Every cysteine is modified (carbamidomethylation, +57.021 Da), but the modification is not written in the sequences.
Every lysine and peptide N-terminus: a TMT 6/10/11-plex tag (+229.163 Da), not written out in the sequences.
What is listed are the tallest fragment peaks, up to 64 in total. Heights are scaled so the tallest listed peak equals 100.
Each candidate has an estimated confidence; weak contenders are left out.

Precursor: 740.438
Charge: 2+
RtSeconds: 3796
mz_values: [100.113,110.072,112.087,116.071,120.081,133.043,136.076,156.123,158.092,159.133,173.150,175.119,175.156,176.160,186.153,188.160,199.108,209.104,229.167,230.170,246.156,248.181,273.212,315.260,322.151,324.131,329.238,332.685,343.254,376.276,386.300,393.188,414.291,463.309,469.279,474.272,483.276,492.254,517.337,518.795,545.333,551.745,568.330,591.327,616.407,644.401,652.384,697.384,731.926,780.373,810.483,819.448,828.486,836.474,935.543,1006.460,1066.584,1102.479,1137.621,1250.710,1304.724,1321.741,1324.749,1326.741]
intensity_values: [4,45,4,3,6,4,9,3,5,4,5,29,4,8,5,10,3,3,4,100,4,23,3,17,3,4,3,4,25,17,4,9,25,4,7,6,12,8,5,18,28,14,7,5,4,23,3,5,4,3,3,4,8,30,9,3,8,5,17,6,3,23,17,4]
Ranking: {"LAMVPSHAVVAR": 0.99}
PTMs: only the fixed ones | Chemical formula: C63[13C]4H115N18[15N]O16S | Theoretical neutral mass: 1478.8594 Da | Share of listed intensity explained: 68% | Backbone bonds with an ion: 10 of 11 | Protein: Serotransferrin (TF, Q29443) | Residues: 266-277 | Species: Bos taurus | Peptide ends: one end was not made by the enzyme | Order not shown by the fragments: P5-S6
Peak labels: 175.119 (y1+); 246.156 (y2+); 652.384 (y6+); 836.474 (y8+); 935.543 (y9+); 1066.584 (y10+); 1137.621 (y11+); 343.254 (b1+); 414.291 (b2+); 545.333 (b3+); 644.401 (b4+); 828.486 (b6+); 483.276 (b7++); 518.795 (b8++); 568.330 (b9++); 158.092 (y1-NH3+); 819.448 (y8-NH3+); 474.272 (b7-H2O++); 315.260 (a1+); 386.300 (a2+); 517.337 (a3+); 616.407 (a4+); 731.926 (parent-NH3++); 209.104 (int(HA)); 322.151 (int(PSH)); 393.188 (int(PSHA)); 492.254 (int(PSHAV)); 591.327 (int(PSHAVV)); 110.072 (imm. H); 112.087 (imm. R-NH3); 230.170 (tag ion)

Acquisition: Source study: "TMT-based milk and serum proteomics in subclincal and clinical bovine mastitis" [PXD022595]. The sample comes from Bos taurus. Conditions of this sample: material: serum. The protease used was trypsin. The mass spectrometer was Q Exactive.